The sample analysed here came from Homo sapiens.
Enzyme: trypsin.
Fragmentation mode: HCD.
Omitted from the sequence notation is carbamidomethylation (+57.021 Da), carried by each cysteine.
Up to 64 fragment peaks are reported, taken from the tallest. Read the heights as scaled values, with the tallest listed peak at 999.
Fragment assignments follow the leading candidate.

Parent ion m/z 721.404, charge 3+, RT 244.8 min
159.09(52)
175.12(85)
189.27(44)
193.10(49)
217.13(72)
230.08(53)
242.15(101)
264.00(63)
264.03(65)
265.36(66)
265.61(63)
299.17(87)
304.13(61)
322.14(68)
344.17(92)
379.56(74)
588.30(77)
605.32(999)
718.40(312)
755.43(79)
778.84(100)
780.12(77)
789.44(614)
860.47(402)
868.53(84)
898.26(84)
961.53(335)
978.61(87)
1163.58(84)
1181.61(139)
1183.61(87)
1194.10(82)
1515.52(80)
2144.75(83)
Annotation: 175.12 y1 +R, 605.32 y4 +PFW, 718.40 y5 +I, 789.44 y6 +A, 860.47 y7 +A, 961.53 y8 +T, 1181.61 y10 +GY, 242.15 b2 +LQ, 299.17 b3 +G, 755.43 b7, 868.53 b8 +L, 344.17 y2-NH3, 588.30 y4-NH3, 1163.58 y10-H2O, 304.13 internal GYT-H2O, 322.14 internal GYT, 159.09 immonium W
Best match: LQGLLETLLGYTAAIPFWR (0.99)
Modified residues: none
Backbone bonds with an ion: 11 of 18
From protein: Protein tweety homolog 3 (TTYH3, Q9C0H2)
Residues: 171-189
Observed mass: 2161.190 Da
Stretches of unproven order: L1-Q2, L4-T7, G10-Y11, P16-W18